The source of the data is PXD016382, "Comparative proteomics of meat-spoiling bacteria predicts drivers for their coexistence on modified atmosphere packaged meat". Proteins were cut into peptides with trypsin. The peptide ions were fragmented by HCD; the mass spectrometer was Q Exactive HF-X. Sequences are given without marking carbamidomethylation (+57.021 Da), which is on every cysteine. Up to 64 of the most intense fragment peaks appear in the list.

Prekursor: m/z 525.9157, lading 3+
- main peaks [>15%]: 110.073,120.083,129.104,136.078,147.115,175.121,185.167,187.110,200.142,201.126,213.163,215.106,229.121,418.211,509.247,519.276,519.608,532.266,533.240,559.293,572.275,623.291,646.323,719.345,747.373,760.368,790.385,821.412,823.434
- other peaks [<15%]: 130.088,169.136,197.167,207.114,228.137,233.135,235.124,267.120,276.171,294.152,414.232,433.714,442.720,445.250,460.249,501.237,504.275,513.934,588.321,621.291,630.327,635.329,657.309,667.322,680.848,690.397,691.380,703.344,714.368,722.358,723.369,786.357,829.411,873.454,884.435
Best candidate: KEQDAFAYNSQM[Oxidation]K (firm)
PTMs: oxidation on M12
Chemical formula: C67H102N18O24S
Theoretical neutral mass: 1574.7035 Da
Mass error: +13.8 ppm
Share of listed intensity explained: 33%
Backbone bonds with an ion: 8 of 12
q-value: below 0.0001
Protein match: acetyl-CoA C-acetyltransferase (CKN69_05815, A0A7Z8G5I1)
Location: 173-185
Species: Carnobacterium divergens
Neutral mass: 1574.725 Da
Residues the ladder does not order: K1-D4, S10-Q11
Peak assignments:
mz,ion
120.083,imm F
129.104,y1-H2O
130.088,y1-NH3
136.078,imm Y
147.115,y1
294.152,y2
445.250,y4-CH4SO
501.237,b4
509.247,y4
559.293,y5-CH4SO
572.275,b5
623.291,y5
719.345,b6
722.358,y6-CH4SO
786.357,y6
790.385,b7
Apparently also in the isolation window: KLM[Oxidation]STIHTIDNER, charge 3, m/z 525.28; its peaks: y1 175.121, y3 418.211, y4 533.240, y5 646.323, b6 690.397, y6 747.373, y7 884.435